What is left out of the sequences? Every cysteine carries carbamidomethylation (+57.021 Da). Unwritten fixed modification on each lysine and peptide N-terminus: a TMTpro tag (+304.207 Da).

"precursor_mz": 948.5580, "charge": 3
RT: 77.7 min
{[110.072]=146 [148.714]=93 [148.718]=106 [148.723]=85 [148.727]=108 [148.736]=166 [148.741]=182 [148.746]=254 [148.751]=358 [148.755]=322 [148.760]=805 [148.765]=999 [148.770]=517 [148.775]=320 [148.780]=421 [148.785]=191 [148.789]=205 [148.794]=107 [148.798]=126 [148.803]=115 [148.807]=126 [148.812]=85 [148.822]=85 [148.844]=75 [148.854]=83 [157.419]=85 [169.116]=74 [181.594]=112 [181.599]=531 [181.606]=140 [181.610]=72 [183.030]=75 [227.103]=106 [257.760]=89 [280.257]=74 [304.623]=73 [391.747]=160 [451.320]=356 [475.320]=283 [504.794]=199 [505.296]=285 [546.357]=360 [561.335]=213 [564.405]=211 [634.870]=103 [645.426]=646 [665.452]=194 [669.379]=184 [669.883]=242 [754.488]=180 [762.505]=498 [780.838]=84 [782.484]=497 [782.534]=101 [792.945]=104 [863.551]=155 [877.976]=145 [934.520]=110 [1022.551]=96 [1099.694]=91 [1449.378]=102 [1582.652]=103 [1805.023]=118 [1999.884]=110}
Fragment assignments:
imm. H	110.072
b5 2+	391.747
y1	451.320
b2	475.320
b7 2+	504.794
b3	546.357
b8 2+	561.335
y2	564.405
b9 2+	634.870
b4	645.426
y3	665.452
b10-H2O 2+	669.379
b10-H2O 2+ isotope	669.883
a5	754.488
y4	762.505
b5	782.484
y5	863.551
b14 2+	877.976
b15 2+	934.520
Top hit: GIAVHPELFSIDNGLLTPTLK (99%)
Formula: C119[13C]14H217N27[15N]4O36; Mass error: +2.4 ppm; Share of listed intensity explained: 36%; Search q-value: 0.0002; Source protein: Long-chain-fatty-acid--CoA ligase 1 (Acsl1, P41216)

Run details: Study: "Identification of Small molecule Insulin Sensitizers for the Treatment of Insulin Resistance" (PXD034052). The sample was sourced from Mus musculus. Reduction, alkylation, SP3 cleanup, trypsin/Lys-C digestion, TMTpro-16plex labelling, pooling, basic pH reverse-phase fractionation (24 fractions, 12 analysed), stage-tip desalting, LC-MS/MS on Orbitrap Eclipse. Recorded for this sample: multiplex: pooled TMTpro-16plex channels of mixed experimental conditions. The protein sample was treated with trypsin for digestion. Acquisition details: instrument Orbitrap Eclipse, fragmentation HCD.